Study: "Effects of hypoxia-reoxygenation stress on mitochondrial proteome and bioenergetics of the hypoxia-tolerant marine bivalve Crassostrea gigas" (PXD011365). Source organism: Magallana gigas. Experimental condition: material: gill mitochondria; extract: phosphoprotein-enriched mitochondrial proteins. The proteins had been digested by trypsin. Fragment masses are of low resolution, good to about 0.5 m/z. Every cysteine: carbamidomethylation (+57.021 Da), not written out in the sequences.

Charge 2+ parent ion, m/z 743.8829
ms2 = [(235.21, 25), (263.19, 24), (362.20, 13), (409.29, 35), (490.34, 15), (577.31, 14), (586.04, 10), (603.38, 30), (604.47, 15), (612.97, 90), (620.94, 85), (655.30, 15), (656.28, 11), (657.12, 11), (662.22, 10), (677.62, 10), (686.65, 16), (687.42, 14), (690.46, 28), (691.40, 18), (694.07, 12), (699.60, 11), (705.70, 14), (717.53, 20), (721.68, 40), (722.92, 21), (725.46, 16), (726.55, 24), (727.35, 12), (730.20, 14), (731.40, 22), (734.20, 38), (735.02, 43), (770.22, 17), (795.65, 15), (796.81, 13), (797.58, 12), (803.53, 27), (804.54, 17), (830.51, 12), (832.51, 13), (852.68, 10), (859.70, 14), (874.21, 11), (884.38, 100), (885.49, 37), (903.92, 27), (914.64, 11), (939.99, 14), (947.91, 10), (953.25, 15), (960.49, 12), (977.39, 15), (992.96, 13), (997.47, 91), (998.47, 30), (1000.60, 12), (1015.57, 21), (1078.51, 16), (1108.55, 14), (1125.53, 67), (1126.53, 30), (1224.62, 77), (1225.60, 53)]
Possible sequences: {"YVVQINDFVFDK": "99%"}
PTMs: none
Formula: C71H103N15O20
Precursor mass error: +0.6 ppm
Backbone bonds with an ion: 7 of 11
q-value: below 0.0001
Measured neutral mass: 1485.751 Da
Residues the ladder does not order: Y1-V2, F8-V9, F10-K12
Peak assignments:
409.29	y3
655.30	y5
770.22	y6
884.38	y7
997.47	y8
1125.53	y9
1224.62	y10
612.97	y10 2+
263.19	b2
362.20	b3
603.38	b5
717.53	b6
832.51	b7
1078.51	b9
1108.55	y9-NH3
235.21	a2
735.02	parent-H2O 2+
604.47	b5 13C
885.49	y7 13C
998.47	y8 13C
1126.53	y9 13C